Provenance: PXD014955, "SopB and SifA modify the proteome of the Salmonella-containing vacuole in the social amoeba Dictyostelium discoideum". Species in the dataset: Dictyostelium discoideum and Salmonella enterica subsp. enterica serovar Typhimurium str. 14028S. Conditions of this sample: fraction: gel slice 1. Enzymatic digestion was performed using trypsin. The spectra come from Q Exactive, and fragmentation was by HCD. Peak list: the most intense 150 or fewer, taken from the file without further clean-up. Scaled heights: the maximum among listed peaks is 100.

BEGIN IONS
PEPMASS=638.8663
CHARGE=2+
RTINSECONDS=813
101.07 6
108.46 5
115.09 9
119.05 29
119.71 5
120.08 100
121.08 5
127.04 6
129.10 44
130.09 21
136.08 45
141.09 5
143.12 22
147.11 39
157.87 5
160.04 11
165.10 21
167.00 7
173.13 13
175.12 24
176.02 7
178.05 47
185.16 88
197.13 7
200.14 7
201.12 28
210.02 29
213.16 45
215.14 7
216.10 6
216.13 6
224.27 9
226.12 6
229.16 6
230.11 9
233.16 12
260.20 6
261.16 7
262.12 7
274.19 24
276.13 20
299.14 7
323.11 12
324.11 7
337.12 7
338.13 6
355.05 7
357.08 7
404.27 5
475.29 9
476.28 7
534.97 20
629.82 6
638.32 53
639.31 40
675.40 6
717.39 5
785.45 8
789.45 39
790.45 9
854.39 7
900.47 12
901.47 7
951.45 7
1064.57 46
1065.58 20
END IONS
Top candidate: IVFQNSINTLK [99%]
Molecular formula: C58H97N15O17
Theoretical neutral mass: 1275.7187 Da
Backbone bonds with an ion: 6 of 10
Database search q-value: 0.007
Residues whose order the peaks leave open: I1-V2, F3-Q4, S6-I7, N8-T9
Interpreted peaks: imm Q at 101.07 | imm F at 120.08 | imm F M+1 at 121.08 | y1-18 at 129.10 | y1-17 at 130.09 | y1 at 147.11 | int SI-28 at 173.13 | a2 at 185.16 | int TL-18 at 197.13 | int SI at 201.12 | b2 at 213.16 | int TL at 215.14 | int NT at 216.10 | y2 at 260.20 | int FQ at 276.13 | y4 at 475.29 | y6 at 675.40 | y7 at 789.45 | y7 M+1 at 790.45 | y8-17 at 900.47 | y8-17 M+1 at 901.47 | y9 at 1064.57 | y9 M+1 at 1065.58